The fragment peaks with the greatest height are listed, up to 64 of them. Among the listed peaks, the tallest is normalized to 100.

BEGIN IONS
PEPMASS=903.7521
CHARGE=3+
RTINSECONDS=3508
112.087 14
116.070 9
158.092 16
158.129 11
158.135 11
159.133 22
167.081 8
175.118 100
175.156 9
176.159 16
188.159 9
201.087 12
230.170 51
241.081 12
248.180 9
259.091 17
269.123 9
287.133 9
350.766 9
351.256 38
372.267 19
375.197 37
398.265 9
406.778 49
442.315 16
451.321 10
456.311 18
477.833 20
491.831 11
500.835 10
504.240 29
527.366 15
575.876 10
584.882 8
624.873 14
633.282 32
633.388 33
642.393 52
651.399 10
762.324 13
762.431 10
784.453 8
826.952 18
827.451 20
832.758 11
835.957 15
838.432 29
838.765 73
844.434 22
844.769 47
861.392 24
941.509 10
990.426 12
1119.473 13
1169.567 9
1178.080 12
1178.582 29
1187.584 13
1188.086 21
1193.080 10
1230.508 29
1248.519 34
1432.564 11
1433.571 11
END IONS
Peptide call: (+229.16)-K(+229.16)RS(+79.97)VAVS(+79.97)DEEEVEEEAER
Reliability: 0.99
Calculated monoisotopic mass: 2708.2349 Da; Precursor error: -0.2 ppm; Bonds covered: 10 of 17; Source protein: ATPase MORC2 (MORC2, Q9Y6X9); Species: Homo sapiens; Measured neutral mass: 2708.234 Da; Stretches of unproven order: K1-R2, S3-D8, A16-E17
Marked peaks:
175.12: y1
375.20: y3
504.24: y4
633.28: y5
762.32: y6
861.39: y7
990.43: y8
1119.47: y9
1248.52: y10
372.27: b2++
158.09: y1-NH3
287.13: y2-NH3
1230.51: y10-H2O
1432.56: y12-H3PO4
406.78: b3-H3PO4++
456.31: b4-H3PO4++
491.83: b5-H3PO4++
112.09: imm(R-NH3)
230.17: whole tag
1433.57: y12-H3PO4 13C

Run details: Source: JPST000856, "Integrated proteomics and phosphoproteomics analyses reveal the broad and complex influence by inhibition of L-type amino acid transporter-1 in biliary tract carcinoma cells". The sample was taken from Homo sapiens. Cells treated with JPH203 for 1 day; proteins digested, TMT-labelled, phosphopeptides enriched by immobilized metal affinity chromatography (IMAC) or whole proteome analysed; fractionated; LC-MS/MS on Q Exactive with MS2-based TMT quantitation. The sample: strain: KKU-100; material: biliary tract cancer cells; extract: IMAC phosphopeptide enrichment. Cleaved with trypsin. These spectra were measured on Q Exactive.